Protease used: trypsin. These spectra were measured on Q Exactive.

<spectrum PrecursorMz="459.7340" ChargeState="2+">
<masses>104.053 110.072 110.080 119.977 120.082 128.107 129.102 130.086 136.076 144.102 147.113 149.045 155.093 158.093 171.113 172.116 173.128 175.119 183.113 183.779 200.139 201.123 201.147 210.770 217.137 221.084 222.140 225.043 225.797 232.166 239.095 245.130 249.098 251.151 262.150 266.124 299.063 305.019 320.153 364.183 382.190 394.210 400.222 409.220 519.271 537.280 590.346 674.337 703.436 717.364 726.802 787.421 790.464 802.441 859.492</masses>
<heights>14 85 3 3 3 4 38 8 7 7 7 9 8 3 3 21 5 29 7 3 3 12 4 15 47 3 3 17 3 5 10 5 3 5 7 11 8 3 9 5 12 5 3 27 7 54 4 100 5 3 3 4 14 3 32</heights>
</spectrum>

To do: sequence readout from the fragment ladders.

The precursor is at m/z 459.7340, its charge is 2+, and its neutral mass is 917.453 Da.

Reading from the C-terminal end, the y series starts at water plus a proton (19.018):
y1 175.119: +156.101 = R
y2 262.150: +87.031 = S
y3 409.220: +147.070 = F
y4 537.280: +128.060 = Q
y5 674.337: +137.057 = H
y6 787.421: +113.084 = L/I
How far from the last y ion to MH+? 131.04 = M

b ions: N-terminus first, starting mass one proton (1.007):
b2 245.130: +244.123 = possibly F + P, or L/I + M (order not shown)
b3 382.190: +137.060 = H

Match: MLHQFSR, calculated mass 917.454 Da. The ladders do not distinguish L from I.

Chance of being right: 99%
Interpreted peaks: {"104.053": "immonium M", "110.072": "immonium H", "120.082": "immonium F", "158.093": "y1-NH3", "175.119": "y1", "217.137": "a2", "245.130": "b2", "251.151": "internal-LH", "262.150": "y2", "266.124": "internal-HQ", "320.153": "b5-H2O 2+", "364.183": "b3-H2O", "382.190": "b3", "394.210": "y6 2+", "409.220": "y3", "519.271": "y4-H2O", "537.280": "y4", "674.337": "y5", "787.421": "y6"}